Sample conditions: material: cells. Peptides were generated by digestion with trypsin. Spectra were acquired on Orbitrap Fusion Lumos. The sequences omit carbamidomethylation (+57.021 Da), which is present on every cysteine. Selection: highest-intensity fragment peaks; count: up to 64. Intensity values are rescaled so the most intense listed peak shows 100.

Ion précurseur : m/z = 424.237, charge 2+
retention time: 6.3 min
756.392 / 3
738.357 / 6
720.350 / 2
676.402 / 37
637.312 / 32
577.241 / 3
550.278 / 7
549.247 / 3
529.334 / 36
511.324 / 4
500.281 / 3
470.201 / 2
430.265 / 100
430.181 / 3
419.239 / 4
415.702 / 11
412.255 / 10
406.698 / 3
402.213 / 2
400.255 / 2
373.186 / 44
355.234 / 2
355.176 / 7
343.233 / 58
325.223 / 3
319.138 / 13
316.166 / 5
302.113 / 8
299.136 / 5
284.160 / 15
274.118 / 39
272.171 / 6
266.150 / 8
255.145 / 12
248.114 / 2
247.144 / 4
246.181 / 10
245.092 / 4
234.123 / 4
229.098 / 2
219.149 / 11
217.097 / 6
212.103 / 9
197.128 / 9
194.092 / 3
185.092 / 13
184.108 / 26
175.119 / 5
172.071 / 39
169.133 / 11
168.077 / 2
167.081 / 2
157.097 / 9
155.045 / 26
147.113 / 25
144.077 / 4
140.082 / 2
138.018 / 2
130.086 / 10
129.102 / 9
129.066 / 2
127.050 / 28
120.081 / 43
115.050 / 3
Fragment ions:
147.113  y1 +K
246.181  y2 +V
343.233  y3 +P
430.265  y4 +S
529.334  y5 +V
676.402  y6 +F
172.071  b2 +GN
319.138  b3 +F
129.102  y1-H2O
130.086  y1-NH3
325.223  y3-H2O
412.255  y4-H2O
511.324  y5-H2O
155.045  b2-NH3
302.113  b3-NH3
144.077  a2
157.097  SP-CO internal
167.081  SP-H2O internal
169.133  PV-CO internal
185.092  SP internal
197.128  PV internal
219.149  FV-CO internal
247.144  FV internal
266.150  VSP-H2O internal
284.160  VSP internal
120.081  imm(F)
Top hit: GNFVSPVK
Reliability: 0.99
PTMs: none; Share of listed intensity explained: 63%; Order not shown by the fragments: G1-N2